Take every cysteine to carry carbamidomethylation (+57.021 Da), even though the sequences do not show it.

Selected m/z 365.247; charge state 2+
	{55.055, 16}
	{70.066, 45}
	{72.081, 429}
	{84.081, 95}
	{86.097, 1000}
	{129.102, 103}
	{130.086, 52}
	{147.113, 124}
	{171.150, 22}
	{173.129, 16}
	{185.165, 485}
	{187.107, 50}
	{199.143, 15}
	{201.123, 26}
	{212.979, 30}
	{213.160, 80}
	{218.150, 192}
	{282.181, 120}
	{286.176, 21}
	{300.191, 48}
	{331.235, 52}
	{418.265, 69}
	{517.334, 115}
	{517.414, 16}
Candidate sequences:
1. LVVSLAK - 75%
2. IVVSLAK - 20%
Mass alone cannot separate the I and L versions.
Neutral mass: 728.479 Da
Peak labels for the first candidate: 147.113: y1 +K | 218.150: y2 +A | 331.235: y3 +L | 418.265: y4 +S | 517.334: y5 +V | 213.160: b2 +LV | 129.102: y1-H2O | 130.086: y1-NH3 | 201.123: y2-NH3 | 300.191: y6-NH3 2+ | 185.165: a2 | 171.150: internal VV-CO | 187.107: internal VS | 199.143: internal VV | 286.176: internal VVS | 72.081: V immonium | 84.081: K-NH3 immonium | 86.097: L/I immonium

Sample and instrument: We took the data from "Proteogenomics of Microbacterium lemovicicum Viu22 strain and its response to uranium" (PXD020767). Sample: Microbacterium sp. LEw-1055. Digestion enzyme: trypsin. Note that the instrument was Q Exactive HF.